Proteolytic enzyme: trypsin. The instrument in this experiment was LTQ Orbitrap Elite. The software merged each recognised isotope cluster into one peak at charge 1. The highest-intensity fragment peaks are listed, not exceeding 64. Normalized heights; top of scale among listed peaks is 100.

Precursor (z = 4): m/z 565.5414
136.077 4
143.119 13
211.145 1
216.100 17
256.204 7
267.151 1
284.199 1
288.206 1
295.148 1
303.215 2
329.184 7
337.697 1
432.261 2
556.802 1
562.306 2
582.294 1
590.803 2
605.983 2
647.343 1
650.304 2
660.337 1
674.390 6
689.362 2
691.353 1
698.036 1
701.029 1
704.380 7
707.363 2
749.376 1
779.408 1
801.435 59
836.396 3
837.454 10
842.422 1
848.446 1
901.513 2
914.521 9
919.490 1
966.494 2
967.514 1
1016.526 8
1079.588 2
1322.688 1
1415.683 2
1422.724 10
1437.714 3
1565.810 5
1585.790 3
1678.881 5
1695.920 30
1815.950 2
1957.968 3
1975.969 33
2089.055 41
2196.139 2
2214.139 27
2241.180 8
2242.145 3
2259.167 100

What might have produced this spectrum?
(cam)-IIC(cam)HLKDDQLEYLEEKR (confidence 0.85)

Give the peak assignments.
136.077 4 imm(Y)
143.119 13 a1
211.145 1 n/a
216.100 17 n/a
256.204 7 a2
267.151 1 n/a
284.199 1 b2
288.206 1 n/a
295.148 1 n/a
303.215 2 y2
329.184 7 y5-17^2
337.697 1 y5^2
432.261 2 y3
556.802 1 n/a
562.306 2 n/a
582.294 1 b9-17^2
590.803 2 b9^2
605.983 2 y14^3
647.343 1 b10^2
650.304 2 n/a
660.337 1 n/a
674.390 6 y5
689.362 2 n/a
691.353 1 n/a
698.036 1 n/a
701.029 1 n/a
704.380 7 n/a
707.363 2 n/a
749.376 1 n/a
779.408 1 n/a
801.435 59 n/a
836.396 3 n/a
837.454 10 y6
842.422 1 n/a
848.446 1 n/a
901.513 2 n/a
914.521 9 n/a
919.490 1 b7-18
966.494 2 y7
967.514 1 n/a
1016.526 8 n/a
1079.588 2 y8
1322.688 1 y10
1415.683 2 n/a
1422.724 10 b11
1437.714 3 y11
1565.810 5 y12
1585.790 3 b12
1678.881 5 y13
1695.920 30 n/a
1815.950 2 y14
1957.968 3 y15-18
1975.969 33 y15
2089.055 41 y16
2196.139 2 n/a
2214.139 27 n/a
2241.180 8 n/a
2242.145 3 n/a
2259.167 100 parent

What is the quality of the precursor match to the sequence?
Expected m/z 565.5414; deviation 0.0 ppm.

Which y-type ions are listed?
y2, y3, y5, y6, y7, y8, y10, y11, y12, y13, y14, y15 and y16.

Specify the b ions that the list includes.
b2, b9, b10, b11 and b12.

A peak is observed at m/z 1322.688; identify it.
What appears at m/z 1322.688 is y10, namely the last 10 residues (DQLEYLEEKR), charge 1+.